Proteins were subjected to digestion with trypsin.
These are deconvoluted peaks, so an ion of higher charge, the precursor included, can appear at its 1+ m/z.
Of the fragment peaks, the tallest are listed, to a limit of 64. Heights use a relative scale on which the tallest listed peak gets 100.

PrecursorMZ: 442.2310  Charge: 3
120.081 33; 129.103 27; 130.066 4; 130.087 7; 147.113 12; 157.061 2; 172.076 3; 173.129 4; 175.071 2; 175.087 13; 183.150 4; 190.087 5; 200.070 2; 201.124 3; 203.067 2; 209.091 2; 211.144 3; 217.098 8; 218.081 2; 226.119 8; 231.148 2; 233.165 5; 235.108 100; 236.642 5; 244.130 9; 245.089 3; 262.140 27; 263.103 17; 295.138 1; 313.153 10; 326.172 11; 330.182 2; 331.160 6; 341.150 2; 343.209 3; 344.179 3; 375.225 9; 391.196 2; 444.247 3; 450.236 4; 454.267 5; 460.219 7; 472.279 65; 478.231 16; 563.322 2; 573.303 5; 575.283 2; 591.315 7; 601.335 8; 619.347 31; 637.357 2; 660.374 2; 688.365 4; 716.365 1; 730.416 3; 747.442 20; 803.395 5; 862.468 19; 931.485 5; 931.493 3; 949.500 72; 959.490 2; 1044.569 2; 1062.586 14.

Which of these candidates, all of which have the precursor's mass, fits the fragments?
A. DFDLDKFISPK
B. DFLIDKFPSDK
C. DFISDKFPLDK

Final answer: C, DFISDKFPLDK. Ion matches (b and y): 3 for A, 6 for B and 11 for C.

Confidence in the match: very strong, 99%
Ions assigned: 120.081 imm(F), 129.103 y1-H2O, 130.087 y1-NH3, 147.113 y1, 173.129 IS-CO internal, 175.071 SD-CO internal, 183.150 PL-CO internal, 201.124 IS internal, 203.067 SD internal, 211.144 PL internal, 235.108 a2, 236.642 y4^2+, 244.130 y2-H2O, 245.089 b2-H2O, 262.140 y2, 263.103 b2, 313.153 SDK-H2O internal, 326.172 PLD internal, 331.160 SDK internal, 375.225 y3, 391.196 DKF internal, 444.247 ISDK internal, 454.267 y4-H2O, 472.279 y4, 478.231 SDKF internal, 601.335 y5-H2O, 619.347 y5, 730.416 y6-NH3, 747.442 y6, 862.468 y7, 931.485 y8-H2O, 949.500 y8, 1044.569 y9-H2O, 1062.586 y9